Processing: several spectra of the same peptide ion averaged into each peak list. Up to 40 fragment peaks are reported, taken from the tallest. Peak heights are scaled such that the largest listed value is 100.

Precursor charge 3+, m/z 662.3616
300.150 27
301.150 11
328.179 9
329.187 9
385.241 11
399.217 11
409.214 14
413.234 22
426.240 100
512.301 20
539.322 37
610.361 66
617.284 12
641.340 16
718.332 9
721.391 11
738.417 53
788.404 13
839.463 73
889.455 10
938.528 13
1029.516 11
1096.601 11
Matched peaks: 329.19 y3+ +GPR, 426.24 y4+ +P, 539.32 y5+ +I, 610.36 y6+ +A, 738.42 y7+ +Q, 839.46 y8+ +T, 938.53 y9+ +V, 1096.60 y11+ +GT, 300.15 b3+ +ALD, 413.23 b4+ +L, 512.30 b5+ +V, 641.34 b6+ +E, 788.40 b7+ +F, 889.46 b8+ +T, 409.21 y4-NH3+, 721.39 y7-NH3+, 1029.52 b10-H2O+, 385.24 a4+, 301.15 internal TQA, 328.18 internal DLV
Leading candidate: ALDLVEFTGTVTQAIPGPR
Estimated confidence: very strong
Other contenders: none
Modifications: none; Molecular formula: C89H145N23O28; Intensity explained: 94%; Cleavages seen: 13 of 18; Residues the ladder does not order: A1-D3, G9-T10, G17-R19

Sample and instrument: The origin of the sample is Zea mays. Fragmentation method: CID.